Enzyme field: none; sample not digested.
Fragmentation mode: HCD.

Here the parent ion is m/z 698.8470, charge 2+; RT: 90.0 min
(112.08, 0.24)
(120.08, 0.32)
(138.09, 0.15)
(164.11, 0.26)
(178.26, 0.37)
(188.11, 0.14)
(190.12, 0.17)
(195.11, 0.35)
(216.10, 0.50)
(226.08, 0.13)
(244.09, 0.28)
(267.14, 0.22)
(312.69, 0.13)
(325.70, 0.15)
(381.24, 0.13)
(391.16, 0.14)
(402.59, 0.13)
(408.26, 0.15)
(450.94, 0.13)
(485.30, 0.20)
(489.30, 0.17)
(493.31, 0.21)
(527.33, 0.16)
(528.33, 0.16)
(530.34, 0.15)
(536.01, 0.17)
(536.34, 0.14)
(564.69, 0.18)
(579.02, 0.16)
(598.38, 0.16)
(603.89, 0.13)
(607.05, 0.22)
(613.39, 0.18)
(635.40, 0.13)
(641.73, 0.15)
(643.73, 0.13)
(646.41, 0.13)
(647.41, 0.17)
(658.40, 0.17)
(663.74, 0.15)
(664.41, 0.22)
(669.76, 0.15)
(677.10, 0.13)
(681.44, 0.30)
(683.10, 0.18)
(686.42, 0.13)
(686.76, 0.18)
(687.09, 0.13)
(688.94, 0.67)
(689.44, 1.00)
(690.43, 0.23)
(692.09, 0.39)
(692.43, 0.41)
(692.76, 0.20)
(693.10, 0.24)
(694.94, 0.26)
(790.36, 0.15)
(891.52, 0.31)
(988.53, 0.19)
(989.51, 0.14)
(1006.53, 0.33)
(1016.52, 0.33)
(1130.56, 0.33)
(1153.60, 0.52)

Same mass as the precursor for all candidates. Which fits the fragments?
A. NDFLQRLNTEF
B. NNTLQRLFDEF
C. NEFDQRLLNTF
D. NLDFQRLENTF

C
Ion types: b and y; matched: 0 for A, 0 for B, 9 for C and 3 for D.

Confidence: 0.99
Peaks accounted for:
120.08: imm. F
216.10: a2
226.08: b2-H2O
244.09: b2
267.14: y2
391.16: b3
790.36: b6
891.52: y7
988.53: y8-H2O
989.51: y8-NH3
1006.53: y8
1016.52: b8
1130.56: b9
1153.60: y9